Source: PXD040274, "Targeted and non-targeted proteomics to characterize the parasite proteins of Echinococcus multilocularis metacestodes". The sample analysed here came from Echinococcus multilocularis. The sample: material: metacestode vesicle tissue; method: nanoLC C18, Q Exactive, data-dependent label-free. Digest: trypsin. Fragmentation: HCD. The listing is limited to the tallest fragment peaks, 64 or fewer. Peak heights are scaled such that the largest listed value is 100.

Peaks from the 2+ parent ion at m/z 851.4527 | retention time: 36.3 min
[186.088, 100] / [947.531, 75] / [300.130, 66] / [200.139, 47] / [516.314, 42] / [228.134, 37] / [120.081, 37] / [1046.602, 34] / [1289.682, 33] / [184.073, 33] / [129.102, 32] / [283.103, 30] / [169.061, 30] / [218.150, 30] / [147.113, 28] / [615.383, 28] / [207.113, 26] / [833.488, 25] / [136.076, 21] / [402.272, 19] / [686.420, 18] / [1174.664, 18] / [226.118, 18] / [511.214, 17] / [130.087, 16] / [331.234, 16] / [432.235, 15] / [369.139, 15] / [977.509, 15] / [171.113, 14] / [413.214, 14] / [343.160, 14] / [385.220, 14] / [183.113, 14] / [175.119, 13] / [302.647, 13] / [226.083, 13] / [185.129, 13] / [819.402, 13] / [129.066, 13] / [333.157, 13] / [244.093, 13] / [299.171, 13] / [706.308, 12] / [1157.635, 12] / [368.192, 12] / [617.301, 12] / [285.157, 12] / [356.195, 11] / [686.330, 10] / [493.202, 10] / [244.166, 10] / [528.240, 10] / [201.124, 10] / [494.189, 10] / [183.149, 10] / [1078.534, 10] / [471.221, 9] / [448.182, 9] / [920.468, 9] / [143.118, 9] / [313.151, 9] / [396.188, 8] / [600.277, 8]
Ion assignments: 120.081 imm(F) | 129.102 y1-H2O | 130.087 y1-NH3 | 143.118 internal-AV-CO | 147.113 y1 | 169.061 b2-NH3 | 171.113 internal-AV | 185.129 internal-AL | 186.088 b2 | 200.139 y2-H2O | 201.124 y2-NH3 | 218.150 y2 | 228.134 internal-NL | 244.093 internal-DQ | 283.103 b3-NH3 | 285.157 internal-AVN | 299.171 internal-NAL | 300.130 b3 | 331.234 y3 | 333.157 internal-NFA | 343.160 internal-NLD | 356.195 internal-QNL | 385.220 a4 | 396.188 b4-NH3 | 402.272 y4 | 413.214 b4 | 471.221 internal-QNLD | 511.214 b5-NH3 | 516.314 y5 | 528.240 b5 | 615.383 y6 | 686.420 y7 | 833.488 y8 | 947.531 y9 | 1046.602 y10 | 1157.635 y11-NH3 | 1174.664 y11 | 1289.682 y12
Candidate sequences: {"GQNLDQVNFAVNALAK": "firm"}
Modified residues: none
Chemical formula: C74H120N22O24
Error: +3.7 ppm
Cleavages seen: 14 of 15
Stretches of unproven order: G1-Q2